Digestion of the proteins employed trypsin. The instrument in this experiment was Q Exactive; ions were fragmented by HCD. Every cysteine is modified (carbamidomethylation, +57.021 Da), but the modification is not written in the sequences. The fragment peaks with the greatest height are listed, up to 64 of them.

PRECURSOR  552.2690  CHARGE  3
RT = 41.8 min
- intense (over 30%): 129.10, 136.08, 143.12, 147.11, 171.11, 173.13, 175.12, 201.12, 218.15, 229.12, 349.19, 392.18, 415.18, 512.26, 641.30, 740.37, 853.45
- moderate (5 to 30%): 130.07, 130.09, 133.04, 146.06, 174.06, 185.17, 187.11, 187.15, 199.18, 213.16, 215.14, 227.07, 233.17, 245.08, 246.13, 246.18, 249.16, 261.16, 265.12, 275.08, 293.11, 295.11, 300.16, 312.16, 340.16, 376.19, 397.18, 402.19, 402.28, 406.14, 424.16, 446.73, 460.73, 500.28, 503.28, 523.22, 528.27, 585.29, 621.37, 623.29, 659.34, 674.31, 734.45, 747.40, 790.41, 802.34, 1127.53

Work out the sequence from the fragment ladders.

Converting the precursor at m/z 552.2690 (3+) to neutral mass gives 1653.785 Da.

The y ladder begins at 19.018 (water plus a proton) and is read from the C-terminus:
y1 147.11: +128.09 = K
y2 218.15: +71.04 = A
y3 349.19: +131.04 = M
y4 512.26: +163.07 = Y
y5 641.30: +129.04 = E
y6 740.37: +99.07 = V
y7 853.45: +113.08 = L/I
y(n) 1127.53: +274.08 = a mass that would fit C(+57.02) + N
Delta mass, final y ion to intact peptide (MH+): 527.26 = unidentified residues

b ladder from the N-terminus, baseline proton = 1.007:
b2 171.11: +170.10 = a mass that would fit A + V, or G + L/I
b3 300.16: +129.05 = E
b4 415.18: +115.02 = D
b5 528.27: +113.09 = L/I
b6 585.29: +57.02 = G
b8 802.34: +217.05 = a mass that would fit C(+57.02) + G

Together the steps give [gap 170.10]EDLG[gap 217.05]LVEYMAK, with each open stretch written as its mass. Mass does not tell L from I, so L stands for either.

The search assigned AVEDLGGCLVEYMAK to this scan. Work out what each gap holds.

AV accounts for the 170.10 gap (calc. 170.106).
GC(cam) accounts for the 217.05 gap (calc. 217.052).
Whole peptide: calculated 1653.774 Da, measured 1653.785.

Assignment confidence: 0.99
Fragment matches: y1-H2O (129.10) | y1-NH3 (130.09) | immonium C(cam) (133.04) | immonium Y (136.08) | a2 (143.12) | y1 (147.11) | b2 (171.11) | internal-LV-CO (185.17) | y2-NH3 (201.12) | internal-LV (213.16) | y2 (218.15) | internal-ED-H2O (227.07) | internal-VE (229.12) | internal-ED (245.08) | internal-EY-CO (265.12) | internal-GGC (275.08) | internal-EY (293.11) | internal-YM (295.11) | b3 (300.16) | y3 (349.19) | internal-VEY (392.18) | b4-H2O (397.18) | internal-EYM-H2O (406.14) | b4 (415.18) | internal-EYM (424.16) | a5 (500.28) | y4 (512.26) | b5 (528.27) | b6 (585.29) | y5-H2O (623.29) | y5 (641.30) | y6 (740.37) | b8 (802.34) | y7 (853.45) | y10 (1127.53)